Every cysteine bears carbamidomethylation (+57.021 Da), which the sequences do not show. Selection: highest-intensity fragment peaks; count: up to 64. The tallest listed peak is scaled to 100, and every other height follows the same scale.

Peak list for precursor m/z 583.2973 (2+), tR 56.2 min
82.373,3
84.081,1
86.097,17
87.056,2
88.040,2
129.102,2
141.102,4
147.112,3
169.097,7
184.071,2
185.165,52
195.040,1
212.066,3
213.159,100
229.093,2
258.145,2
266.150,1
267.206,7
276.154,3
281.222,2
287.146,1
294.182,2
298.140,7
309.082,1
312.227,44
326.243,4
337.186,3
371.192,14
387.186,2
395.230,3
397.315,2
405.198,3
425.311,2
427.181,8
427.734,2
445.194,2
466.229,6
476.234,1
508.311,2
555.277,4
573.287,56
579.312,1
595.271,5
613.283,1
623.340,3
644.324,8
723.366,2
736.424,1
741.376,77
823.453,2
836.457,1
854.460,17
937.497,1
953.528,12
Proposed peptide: NNNSLDITFK
Confidence in the match: probable, 90%
Modifications: none; Elemental formula: C50H80N14O18; Theoretical neutral mass: 1164.5775 Da; Cleavages seen: 8 of 9; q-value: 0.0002
What each peak is:
m/z 147.112: y1
m/z 294.182: y2
m/z 395.230: y3
m/z 508.311: y4
m/z 623.340: y5
m/z 736.424: y6
m/z 823.453: y7
m/z 937.497: y8
m/z 229.093: b2
m/z 129.102: y1-H2O
m/z 212.066: b2-NH3
m/z 87.056: a1
m/z 84.081: Imm-K-NH3
m/z 86.097: Imm-L/I
m/z 88.040: Imm-D
Probably co-isolated: VLVLPAPAEEK [z=2] - b2 213.159, y2 276.154, b3 312.227, y3 405.198, b4 425.311, y4 476.234, y5 573.287, y6 644.324, y7 741.376, y8 854.460, y9 953.528

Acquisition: Source species: Segatella baroniae B14. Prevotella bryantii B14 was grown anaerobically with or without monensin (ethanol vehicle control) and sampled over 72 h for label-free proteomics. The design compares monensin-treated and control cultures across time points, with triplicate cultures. Digestion was done with trypsin. Note that the data were acquired on Q Exactive HF with HCD fragmentation.